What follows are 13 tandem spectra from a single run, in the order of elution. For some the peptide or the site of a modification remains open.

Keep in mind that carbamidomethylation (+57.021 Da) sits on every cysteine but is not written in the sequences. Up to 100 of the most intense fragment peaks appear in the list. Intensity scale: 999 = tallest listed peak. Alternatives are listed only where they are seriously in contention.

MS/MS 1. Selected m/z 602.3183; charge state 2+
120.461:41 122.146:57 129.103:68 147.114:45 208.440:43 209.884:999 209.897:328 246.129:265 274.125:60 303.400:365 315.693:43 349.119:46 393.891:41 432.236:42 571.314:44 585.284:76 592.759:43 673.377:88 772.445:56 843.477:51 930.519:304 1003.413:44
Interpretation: CISAVNKQQR [0.90]
Mods: only the fixed ones
Chemical formula: C48H86N18O16S
Calculated mass: 1202.6190 Da
Share of listed intensity explained: 26%
Explained peaks:
673.377	y5
772.445	y6
843.477	y7
930.519	y8
274.125	b2
246.129	a2

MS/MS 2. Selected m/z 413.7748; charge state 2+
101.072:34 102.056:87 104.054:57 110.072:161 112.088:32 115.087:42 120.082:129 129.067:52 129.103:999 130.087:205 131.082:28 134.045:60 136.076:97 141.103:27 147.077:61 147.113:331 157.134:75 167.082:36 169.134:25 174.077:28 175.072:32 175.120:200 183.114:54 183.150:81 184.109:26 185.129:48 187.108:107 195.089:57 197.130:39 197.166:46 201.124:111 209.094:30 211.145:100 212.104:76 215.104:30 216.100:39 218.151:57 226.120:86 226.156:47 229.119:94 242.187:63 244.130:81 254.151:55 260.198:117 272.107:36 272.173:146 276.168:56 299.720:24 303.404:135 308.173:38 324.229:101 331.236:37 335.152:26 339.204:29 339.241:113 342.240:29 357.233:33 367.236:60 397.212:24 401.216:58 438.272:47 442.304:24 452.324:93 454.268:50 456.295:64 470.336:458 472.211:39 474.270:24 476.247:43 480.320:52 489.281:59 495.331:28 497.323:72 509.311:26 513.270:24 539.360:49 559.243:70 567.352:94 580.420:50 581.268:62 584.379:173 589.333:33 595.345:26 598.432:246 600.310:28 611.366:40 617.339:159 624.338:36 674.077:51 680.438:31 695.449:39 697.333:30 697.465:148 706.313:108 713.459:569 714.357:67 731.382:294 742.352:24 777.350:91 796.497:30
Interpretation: IDKPILK [0.90]
Mods: none
Chemical formula: C39H71N9O10
Calculated mass: 825.5324 Da
Share of listed intensity explained: 44%
Explained peaks:
147.113	y1
260.198	y2
470.336	y4
598.432	y5
299.720	y5(2+)
713.459	y6
357.233	y6(2+)
229.119	b2
454.268	b4
567.352	b5
680.438	b6
129.103	y1-H2O
130.087	y1-NH3
242.187	y2-H2O
452.324	y4-H2O
695.449	y6-H2O
339.204	b3-H2O
201.124	a2
539.360	a5
324.229	PIL internal
339.241	KPI internal
Probably mixed in: SSGTMAFSHCR, charge 3, m/z 414.18; its peaks: b2 175.072, y1 175.120, y2 335.152, y3 472.211, y4 559.243, y5 706.313, y6 777.350

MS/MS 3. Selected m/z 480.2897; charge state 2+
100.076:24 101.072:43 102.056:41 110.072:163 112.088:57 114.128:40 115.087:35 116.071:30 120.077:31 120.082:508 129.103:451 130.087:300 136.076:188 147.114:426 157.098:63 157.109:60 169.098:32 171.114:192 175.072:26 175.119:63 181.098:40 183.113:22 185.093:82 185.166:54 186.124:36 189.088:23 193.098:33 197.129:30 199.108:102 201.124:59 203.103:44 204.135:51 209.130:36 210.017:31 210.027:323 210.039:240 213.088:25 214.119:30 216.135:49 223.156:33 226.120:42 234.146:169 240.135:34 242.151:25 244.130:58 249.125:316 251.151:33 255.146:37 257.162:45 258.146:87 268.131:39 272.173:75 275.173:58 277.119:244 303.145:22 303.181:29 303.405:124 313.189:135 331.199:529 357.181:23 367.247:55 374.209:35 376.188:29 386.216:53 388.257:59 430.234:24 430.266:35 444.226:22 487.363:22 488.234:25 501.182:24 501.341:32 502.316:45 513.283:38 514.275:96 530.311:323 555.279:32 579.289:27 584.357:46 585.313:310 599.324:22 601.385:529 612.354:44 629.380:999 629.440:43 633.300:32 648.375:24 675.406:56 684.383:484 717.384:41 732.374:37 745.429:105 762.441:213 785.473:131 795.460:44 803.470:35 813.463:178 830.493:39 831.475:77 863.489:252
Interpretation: RPLYVPSK [0.90]
Mods: none
Chemical formula: C45H74N12O11
Calculated mass: 958.5600 Da
Share of listed intensity explained: 44%
Organism: Drosophila melanogaster
Explained peaks:
147.114	y1
234.146	y2
331.199	y3
430.266	y4
803.470	y7
367.247	b3
530.311	b4
629.380	b5
813.463	b7
129.103	y1-H2O
130.087	y1-NH3
216.135	y2-H2O
313.189	y3-H2O
513.283	b4-NH3
612.354	b5-NH3
795.460	b7-H2O
502.316	a4
601.385	a5
785.473	a7
374.209	PLY internal
112.088	imm(R-NH3)
136.076	imm(Y)
Probably mixed in: FEVAQNPR, charge 2, m/z 480.75; its peaks: y1 175.119, y2 272.173, b2 277.119, b3 376.188, y3 386.216, y4 514.275, y5 585.313, y6 684.383

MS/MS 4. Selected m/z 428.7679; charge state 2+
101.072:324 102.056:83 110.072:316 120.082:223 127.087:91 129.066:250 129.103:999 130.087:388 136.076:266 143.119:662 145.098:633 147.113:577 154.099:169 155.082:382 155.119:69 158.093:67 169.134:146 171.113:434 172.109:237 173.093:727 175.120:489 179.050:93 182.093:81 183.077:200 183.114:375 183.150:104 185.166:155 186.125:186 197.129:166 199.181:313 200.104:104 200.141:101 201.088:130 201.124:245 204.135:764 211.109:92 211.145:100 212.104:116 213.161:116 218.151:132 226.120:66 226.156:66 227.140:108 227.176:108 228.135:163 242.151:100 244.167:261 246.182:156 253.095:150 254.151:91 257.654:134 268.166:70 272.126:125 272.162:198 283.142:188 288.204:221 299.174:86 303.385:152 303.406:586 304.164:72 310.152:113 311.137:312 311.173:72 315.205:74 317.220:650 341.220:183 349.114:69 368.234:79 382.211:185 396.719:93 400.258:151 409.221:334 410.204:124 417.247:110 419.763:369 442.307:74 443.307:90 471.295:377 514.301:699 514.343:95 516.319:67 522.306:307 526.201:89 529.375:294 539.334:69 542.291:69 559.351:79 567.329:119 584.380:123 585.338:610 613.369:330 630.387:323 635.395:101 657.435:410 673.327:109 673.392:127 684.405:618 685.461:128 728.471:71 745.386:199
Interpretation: QAGAVILGK [0.95]
Mods: none
Chemical formula: C38H69N11O11
Calculated mass: 855.5178 Da
Share of listed intensity explained: 32%
Organism: Drosophila melanogaster
Explained peaks:
147.113	y1
204.135	y2
317.220	y3
529.375	y5
657.435	y7
728.471	y8
200.104	b2
129.103	y1-H2O
130.087	y1-NH3
186.125	y2-H2O
182.093	b2-H2O
183.077	b2-NH3
310.152	b4-H2O
311.137	b4-NH3
409.221	b5-H2O
410.204	b5-NH3
522.306	b6-H2O
635.395	b7-H2O
101.072	a1
172.109	a2
419.763	p-H2O(2+)
228.135	GAV internal
299.174	AGAV internal
341.220	GAVI internal
Probably mixed in: TAVAPIER, charge 2, m/z 428.75; its peaks: b2 173.093, y1 175.120, b3 272.162, y2 304.164, y3 417.247, y4 514.301, y5 585.338, y6 684.405

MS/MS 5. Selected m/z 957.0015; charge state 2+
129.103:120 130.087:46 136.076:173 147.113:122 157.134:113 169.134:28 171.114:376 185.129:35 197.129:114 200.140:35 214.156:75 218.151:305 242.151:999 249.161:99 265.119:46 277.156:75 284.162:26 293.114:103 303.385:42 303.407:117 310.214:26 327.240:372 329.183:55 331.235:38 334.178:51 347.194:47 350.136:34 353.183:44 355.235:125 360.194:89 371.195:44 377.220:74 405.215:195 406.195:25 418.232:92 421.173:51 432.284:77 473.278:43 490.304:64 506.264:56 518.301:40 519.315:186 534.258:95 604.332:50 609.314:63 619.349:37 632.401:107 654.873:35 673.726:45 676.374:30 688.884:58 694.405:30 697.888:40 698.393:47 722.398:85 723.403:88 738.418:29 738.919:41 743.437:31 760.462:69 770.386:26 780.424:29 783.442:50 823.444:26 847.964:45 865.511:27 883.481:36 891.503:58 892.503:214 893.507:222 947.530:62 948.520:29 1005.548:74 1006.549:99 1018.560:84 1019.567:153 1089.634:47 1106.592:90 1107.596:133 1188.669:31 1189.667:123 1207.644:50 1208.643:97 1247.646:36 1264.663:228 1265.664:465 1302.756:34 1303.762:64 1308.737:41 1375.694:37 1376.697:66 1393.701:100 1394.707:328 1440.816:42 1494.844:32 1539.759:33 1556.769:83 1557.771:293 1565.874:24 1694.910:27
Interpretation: unassigned
A peptide near this m/z would explain some peaks: IGAIYEGTTNMQLSTIAK, charge 2, m/z 956.00; its peaks: y1 147.113, b2 171.114, y2 218.151, b3 242.151, y3 331.235, b4 355.235, y4 432.284, b5 518.301, y5 519.315, y6 632.401, y8 891.503, y10 1106.592, y12 1264.663, y13 1393.701, y14 1556.769

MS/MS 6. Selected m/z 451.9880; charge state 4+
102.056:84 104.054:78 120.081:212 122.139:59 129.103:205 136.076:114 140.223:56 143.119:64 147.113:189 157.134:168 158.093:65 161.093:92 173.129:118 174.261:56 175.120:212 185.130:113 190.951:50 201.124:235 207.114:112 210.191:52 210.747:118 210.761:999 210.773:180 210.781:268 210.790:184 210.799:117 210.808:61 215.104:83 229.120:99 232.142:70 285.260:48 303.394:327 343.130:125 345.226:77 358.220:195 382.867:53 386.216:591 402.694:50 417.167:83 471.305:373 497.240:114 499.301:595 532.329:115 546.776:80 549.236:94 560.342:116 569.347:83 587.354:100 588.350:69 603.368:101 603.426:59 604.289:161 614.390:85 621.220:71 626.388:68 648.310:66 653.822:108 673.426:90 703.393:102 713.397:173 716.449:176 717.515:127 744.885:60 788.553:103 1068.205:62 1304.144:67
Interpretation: not identified

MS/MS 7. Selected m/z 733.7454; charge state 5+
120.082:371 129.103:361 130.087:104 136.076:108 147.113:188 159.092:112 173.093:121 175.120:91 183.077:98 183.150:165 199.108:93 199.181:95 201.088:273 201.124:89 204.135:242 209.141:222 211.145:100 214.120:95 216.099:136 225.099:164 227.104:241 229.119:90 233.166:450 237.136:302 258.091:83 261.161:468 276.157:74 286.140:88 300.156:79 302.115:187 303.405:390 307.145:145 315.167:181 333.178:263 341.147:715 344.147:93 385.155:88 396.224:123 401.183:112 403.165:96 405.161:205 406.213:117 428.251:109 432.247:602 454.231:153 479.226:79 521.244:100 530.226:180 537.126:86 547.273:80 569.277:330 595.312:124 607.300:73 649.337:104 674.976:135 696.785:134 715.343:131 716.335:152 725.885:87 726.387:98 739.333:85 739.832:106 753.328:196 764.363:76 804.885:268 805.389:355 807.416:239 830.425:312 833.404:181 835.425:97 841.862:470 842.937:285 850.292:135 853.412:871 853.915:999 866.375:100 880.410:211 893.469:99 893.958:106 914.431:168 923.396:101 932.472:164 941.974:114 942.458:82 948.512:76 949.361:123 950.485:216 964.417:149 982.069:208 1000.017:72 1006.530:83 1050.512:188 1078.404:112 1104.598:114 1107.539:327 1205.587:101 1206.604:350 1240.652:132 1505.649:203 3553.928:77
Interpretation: no reliable match

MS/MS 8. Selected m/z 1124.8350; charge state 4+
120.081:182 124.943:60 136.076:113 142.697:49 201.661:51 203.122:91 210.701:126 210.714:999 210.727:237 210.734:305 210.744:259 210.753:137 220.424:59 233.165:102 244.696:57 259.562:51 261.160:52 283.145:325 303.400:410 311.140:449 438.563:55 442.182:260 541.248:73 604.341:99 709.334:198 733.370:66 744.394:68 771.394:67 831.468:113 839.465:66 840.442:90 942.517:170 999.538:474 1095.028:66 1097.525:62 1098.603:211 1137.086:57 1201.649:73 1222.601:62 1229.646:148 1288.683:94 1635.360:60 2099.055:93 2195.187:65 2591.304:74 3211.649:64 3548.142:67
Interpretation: unassigned

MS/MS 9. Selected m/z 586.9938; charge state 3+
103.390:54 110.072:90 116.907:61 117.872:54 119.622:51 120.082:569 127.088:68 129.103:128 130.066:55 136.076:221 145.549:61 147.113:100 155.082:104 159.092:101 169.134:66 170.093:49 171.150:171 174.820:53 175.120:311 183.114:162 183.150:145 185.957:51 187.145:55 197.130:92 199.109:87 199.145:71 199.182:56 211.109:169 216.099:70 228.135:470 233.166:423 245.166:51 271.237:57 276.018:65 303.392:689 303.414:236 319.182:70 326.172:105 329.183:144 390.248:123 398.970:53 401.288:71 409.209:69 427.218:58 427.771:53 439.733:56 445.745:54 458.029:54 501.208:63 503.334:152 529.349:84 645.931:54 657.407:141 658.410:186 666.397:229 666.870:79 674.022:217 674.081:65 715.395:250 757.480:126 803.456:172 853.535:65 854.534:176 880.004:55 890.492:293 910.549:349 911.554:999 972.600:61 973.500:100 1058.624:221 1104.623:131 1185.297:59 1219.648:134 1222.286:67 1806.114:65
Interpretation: unidentified

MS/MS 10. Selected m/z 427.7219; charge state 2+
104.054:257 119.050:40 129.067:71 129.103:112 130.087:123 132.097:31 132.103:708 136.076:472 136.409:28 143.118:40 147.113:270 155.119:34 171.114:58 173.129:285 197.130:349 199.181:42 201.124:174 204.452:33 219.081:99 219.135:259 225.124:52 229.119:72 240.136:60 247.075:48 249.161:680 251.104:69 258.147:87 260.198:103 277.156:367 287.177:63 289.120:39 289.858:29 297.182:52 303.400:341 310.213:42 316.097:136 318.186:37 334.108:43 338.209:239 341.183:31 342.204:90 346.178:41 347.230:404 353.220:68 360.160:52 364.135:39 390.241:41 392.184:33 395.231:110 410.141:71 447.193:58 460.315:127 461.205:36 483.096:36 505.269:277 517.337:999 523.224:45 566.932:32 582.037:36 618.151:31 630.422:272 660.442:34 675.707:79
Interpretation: YILDMSI [0.65]
Explained peaks:
132.103	y1
219.135	y2
277.156	b2
390.241	b3
505.269	b4
201.124	y2-H2O
447.193	y4-H2O
249.161	a2
316.097	DMS-H2O internal
334.108	DMS internal
342.204	ILD internal
360.160	LDM internal
104.054	imm(M)
136.076	imm(Y)

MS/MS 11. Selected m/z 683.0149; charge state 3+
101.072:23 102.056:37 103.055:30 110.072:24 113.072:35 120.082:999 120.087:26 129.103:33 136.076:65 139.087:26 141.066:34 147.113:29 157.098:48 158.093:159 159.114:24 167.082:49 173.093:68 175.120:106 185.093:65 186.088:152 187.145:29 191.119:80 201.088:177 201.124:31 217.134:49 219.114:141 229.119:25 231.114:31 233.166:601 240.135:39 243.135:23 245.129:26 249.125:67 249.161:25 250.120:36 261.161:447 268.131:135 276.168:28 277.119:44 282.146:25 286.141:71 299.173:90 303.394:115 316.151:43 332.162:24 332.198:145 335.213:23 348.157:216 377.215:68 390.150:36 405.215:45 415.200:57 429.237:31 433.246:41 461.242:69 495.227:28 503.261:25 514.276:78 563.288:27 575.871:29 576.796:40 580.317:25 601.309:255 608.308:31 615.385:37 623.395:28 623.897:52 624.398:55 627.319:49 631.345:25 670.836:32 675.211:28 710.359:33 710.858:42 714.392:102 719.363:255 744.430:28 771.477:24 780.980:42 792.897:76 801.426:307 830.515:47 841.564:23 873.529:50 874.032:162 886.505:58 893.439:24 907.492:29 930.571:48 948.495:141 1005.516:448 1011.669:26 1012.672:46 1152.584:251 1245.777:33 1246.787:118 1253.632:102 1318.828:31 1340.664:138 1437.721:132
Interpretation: unknown

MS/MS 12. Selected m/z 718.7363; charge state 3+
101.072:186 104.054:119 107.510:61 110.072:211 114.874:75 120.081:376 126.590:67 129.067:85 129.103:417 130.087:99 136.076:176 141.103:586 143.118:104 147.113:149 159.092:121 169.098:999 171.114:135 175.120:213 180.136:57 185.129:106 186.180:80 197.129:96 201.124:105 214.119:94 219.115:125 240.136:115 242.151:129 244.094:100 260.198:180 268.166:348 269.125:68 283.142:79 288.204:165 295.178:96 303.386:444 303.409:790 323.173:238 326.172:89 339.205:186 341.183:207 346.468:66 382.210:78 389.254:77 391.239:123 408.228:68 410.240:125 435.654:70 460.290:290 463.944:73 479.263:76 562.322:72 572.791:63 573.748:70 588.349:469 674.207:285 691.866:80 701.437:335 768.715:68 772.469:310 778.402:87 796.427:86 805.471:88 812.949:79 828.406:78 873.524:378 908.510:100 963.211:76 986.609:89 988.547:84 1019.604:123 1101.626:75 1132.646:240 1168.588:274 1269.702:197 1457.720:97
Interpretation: no reliable match

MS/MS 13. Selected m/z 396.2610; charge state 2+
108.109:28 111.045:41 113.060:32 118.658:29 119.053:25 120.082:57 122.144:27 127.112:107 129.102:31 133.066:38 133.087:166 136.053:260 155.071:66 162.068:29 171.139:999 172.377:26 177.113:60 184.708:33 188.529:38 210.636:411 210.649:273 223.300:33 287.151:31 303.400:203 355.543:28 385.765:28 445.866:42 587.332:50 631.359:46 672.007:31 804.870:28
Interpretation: no confident match

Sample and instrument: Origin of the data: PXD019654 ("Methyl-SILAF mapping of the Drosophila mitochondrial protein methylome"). The sample derives from Drosophila melanogaster. The study maps mitochondrial protein methylation in Drosophila larvae using stable isotope labelling of amino acids in flies (methyl-SILAF) on holidic food. These runs appear to test whether folate species contribute methyl groups to proteins: larvae were fed heavy-labelled serine and total lysates were compared with a background run. The sample was digested using trypsin. Frag. method: HCD.